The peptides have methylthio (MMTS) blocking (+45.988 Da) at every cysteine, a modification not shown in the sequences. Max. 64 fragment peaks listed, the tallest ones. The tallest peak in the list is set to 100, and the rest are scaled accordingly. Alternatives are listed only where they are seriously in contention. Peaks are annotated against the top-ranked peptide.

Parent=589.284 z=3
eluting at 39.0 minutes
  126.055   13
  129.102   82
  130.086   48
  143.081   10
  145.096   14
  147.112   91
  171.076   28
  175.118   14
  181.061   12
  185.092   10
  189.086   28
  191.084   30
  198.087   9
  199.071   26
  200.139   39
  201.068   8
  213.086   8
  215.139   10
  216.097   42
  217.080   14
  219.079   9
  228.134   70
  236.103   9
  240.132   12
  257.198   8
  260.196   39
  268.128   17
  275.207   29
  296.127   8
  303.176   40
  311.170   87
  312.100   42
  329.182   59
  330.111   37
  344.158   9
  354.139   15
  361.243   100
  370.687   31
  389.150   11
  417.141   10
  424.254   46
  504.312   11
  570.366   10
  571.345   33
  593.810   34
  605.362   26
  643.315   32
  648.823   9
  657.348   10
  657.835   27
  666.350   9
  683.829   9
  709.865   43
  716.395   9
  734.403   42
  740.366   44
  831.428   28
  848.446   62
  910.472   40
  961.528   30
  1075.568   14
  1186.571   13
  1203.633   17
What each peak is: 147.112: y1 +K | 275.207: y2 +K | 504.312: y4 +TQ | 605.362: y5 +T | 734.403: y6 +E | 848.446: y7 +N | 961.528: y8 +L | 1075.568: y9 +N | 1203.633: y10 +Q | 666.350: y11^2 +Q | 709.865: y12^2 +S | 217.080: b2 +ES | 129.102: y1-H2O | 130.086: y1-NH3 | 257.198: y2-H2O | 716.395: y6-H2O | 831.428: y7-NH3 | 593.810: y10-NH3^2 | 657.348: y11-H2O^2 | 657.835: y11-NH3^2 | 199.071: b2-H2O | 330.111: b3-H2O | 417.141: b4-H2O | 189.086: a2 | 344.158: internal SQQ
Possible peptides: {"ESMSQQNLNETTQKK": "near certain, 99%"}
PTMs: none; Calculated monoisotopic mass: 1764.8312 Da; Share of listed intensity explained: 42%; Bond coverage: 12 of 14; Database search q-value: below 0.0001; From protein: GTP-binding protein YPT1 (YPT1, P01123); Measured neutral mass: 1764.830 Da

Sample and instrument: The sample material stems from Saccharomyces cerevisiae. Recorded for this sample: material: whole cell lysate, affinity pulldown eluate; medium: YPD; time: mid-exponential phase. Proteins were proteolysed with trypsin. What were the spectra measured on? Q Exactive.